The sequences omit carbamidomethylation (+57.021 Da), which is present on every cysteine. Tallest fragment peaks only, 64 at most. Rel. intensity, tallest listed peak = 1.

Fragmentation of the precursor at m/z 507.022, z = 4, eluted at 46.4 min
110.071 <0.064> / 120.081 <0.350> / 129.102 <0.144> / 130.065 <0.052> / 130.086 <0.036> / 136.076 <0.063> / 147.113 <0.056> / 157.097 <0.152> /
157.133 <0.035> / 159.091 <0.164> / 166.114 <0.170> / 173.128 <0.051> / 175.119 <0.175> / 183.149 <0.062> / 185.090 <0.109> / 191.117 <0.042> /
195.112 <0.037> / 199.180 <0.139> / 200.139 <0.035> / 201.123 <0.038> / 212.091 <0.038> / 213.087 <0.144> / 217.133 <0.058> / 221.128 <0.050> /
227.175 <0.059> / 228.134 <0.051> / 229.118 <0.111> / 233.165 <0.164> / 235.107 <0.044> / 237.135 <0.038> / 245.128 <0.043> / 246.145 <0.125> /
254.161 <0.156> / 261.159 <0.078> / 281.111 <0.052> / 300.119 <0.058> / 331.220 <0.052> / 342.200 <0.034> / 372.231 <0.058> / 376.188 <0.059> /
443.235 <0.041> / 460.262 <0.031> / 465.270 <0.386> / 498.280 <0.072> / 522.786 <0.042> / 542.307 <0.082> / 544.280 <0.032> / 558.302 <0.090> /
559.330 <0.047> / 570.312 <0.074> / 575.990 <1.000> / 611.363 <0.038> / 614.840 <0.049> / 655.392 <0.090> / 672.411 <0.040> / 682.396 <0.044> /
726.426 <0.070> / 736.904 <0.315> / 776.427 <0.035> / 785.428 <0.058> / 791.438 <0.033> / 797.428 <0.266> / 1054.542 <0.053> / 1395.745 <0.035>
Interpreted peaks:
175.119  y1 +R
331.220  y2 +R
166.114  y2²⁺
460.262  y3 +E
559.330  y4 +V
672.411  y5 +L
372.231  y6²⁺ +A
465.270  y7²⁺ +W
522.786  y8²⁺ +D
558.302  y9²⁺ +A
614.840  y10²⁺ +L
736.904  y12²⁺ +PF
575.990  y14³⁺ +PR
185.090  b2 +SP
300.119  b3 +D
443.235  y3-NH3
542.307  y4-NH3
655.392  y5-NH3
726.426  y6-NH3
157.097  a2
201.123  internal VE-CO
213.087  internal PD
217.133  internal PF-CO
229.118  internal VE
233.165  internal FL-CO
245.128  internal PF
254.161  internal PR
261.159  internal FL
342.200  internal LVE
498.280  internal PRPF
544.280  internal PFLAD
611.363  internal PRPFL
120.081  imm F
159.091  imm W
Top hit: SPDPRPFLADWALVERR
Confidence in the match: 0.99
Formula: C92H141N27O25 | Calculated monoisotopic mass: 2024.0592 Da | Share of listed intensity explained: 70% | Observed mass: 2024.059 Da | Residues the ladder does not order: S1-P2, P4-R5, P6-F7

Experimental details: Sample conditions: run type: standard. Precursors were fragmented using HCD. The peptides are synthetic standards.